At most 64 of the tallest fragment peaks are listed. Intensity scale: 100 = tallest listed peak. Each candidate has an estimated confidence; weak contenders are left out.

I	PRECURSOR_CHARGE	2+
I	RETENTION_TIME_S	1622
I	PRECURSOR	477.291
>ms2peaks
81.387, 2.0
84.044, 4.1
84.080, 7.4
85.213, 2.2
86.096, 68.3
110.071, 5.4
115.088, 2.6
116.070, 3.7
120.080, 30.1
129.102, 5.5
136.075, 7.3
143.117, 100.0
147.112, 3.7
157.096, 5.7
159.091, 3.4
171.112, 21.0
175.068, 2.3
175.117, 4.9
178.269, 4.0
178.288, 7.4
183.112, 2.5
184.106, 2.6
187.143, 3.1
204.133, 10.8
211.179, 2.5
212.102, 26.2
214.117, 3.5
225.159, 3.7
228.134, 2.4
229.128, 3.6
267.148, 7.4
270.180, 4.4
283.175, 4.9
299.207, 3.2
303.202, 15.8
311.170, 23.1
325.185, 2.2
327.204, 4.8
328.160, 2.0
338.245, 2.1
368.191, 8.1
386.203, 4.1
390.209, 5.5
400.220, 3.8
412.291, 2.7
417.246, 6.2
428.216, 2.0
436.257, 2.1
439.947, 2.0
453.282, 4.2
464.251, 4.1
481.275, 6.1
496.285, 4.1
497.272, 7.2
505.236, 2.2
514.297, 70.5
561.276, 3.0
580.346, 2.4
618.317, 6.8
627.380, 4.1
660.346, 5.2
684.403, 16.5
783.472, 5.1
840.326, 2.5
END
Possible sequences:
#1 GIVGLPNVGK (very high, 99%)
PTMs: none; Molecular formula: C43H76N12O12; Calculated mass: 952.5706 Da; Intensity explained: 71%; Taxon: Homo sapiens; Measured neutral mass: 952.567 Da; Cleavage: one end was not made by the enzyme
Marked peaks: [(143.117, "a2"), (514.297, "y5"), (86.096, "L/I immonium"), (212.102, "int. PN"), (311.170, "int. PNV"), (171.112, "b2"), (684.403, "y7"), (303.202, "y3"), (204.133, "y2"), (368.191, "int. PNVG"), (84.080, "K-17 immonium"), (497.272, "y5-17"), (417.246, "y4"), (157.096, "int. VG"), (129.102, "y1-18"), (783.472, "y8"), (327.204, "b4"), (270.180, "b3"), (627.380, "y6"), (400.220, "y4-17"), (147.112, "y1"), (214.117, "int. NV"), (299.207, "a4"), (184.106, "int. PN-28"), (325.185, "int. LPN")]

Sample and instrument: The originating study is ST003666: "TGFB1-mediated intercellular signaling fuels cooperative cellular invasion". Taxonomy: Homo sapiens. The sample: material: conditioned medium; strain: leader subpopulation. The peptides result from digestion with trypsin. Tandem mass spectra were obtained on Thermo Orbitrap Fusion Lumos Tribrid by means of HCD fragmentation.